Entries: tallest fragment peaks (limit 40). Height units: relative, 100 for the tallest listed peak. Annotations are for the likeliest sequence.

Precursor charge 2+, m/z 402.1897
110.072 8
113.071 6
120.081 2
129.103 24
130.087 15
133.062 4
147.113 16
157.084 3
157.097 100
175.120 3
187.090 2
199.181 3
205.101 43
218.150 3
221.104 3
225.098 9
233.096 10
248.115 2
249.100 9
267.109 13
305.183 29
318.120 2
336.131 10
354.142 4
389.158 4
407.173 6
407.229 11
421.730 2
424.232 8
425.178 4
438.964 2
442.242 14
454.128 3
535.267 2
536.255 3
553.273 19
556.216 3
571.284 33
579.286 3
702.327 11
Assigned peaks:
imm H 110.072
y1-H2O 129.103
y1-NH3 130.087
y1 147.113
a2 205.101
y2 218.150
int(HS) 225.098
b2 233.096
int(EH-H2O) 249.100
int(EH) 267.109
y3 305.183
int(EHS-H2O) 336.131
int(EHS) 354.142
y4-H2O 424.232
int(EHSA) 425.178
y4 442.242
y5-H2O 553.273
y5 571.284
y6 702.327
Interpretation: TMEHSAK
Probability correct: 99%
Mods: none
Chemical formula: C32H54N10O12S
Theoretical neutral mass: 802.3643 Da
Mass error: +0.6 ppm
Share of listed intensity explained: 63%
Backbone bonds with an ion: 6 of 6
Stretches of unproven order: none

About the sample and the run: Sample organism: Homo sapiens. Fragmentation: HCD.